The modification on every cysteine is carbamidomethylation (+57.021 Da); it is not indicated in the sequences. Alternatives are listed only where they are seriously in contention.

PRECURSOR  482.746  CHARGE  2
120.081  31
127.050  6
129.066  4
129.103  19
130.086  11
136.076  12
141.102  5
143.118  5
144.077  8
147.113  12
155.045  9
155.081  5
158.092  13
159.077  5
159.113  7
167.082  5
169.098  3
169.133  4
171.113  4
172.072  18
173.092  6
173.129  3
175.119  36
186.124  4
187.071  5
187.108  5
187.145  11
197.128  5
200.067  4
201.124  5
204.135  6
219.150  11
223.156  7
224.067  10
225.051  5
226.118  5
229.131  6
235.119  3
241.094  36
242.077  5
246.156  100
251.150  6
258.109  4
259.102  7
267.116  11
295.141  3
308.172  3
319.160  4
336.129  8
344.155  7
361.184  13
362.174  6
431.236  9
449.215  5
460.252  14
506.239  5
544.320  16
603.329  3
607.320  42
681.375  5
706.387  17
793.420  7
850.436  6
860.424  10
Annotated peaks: 246.156 y2; 607.320 y5; 175.119 y1; 241.094 b3-H2O; 120.081 imm(F); 172.072 b2; 706.387 y6; 460.252 y4; 361.184 y3; 158.092 y1-NH3; 155.045 b2-NH3; 144.077 a2; 793.420 y7; 344.155 y3-NH3; 259.102 b3; 159.113 internal SV-CO; 229.131 y2-NH3; 850.436 y8; 362.174 internal FVD; 187.108 internal SV; 242.077 b3-NH3; 187.071 internal DA; 159.077 internal DA-CO; 169.098 internal SV-H2O
Peptide candidates: {"NGSVFVDAR": "99%"}
Elemental formula: C41H65N13O14 | Intensity explained: 60% | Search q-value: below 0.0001 | Taxon: Proteus mirabilis | Observed mass: 963.477 Da

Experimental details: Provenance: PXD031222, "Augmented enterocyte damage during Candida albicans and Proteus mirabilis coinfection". The study covers Candida albicans and Proteus mirabilis HI4320. Experimental condition: strain: HI4320; medium: KBM cell culture medium; treatment: none (unconditioned medium); time: 5 h. Protease used: trypsin. The instrument in this experiment was Q Exactive HF.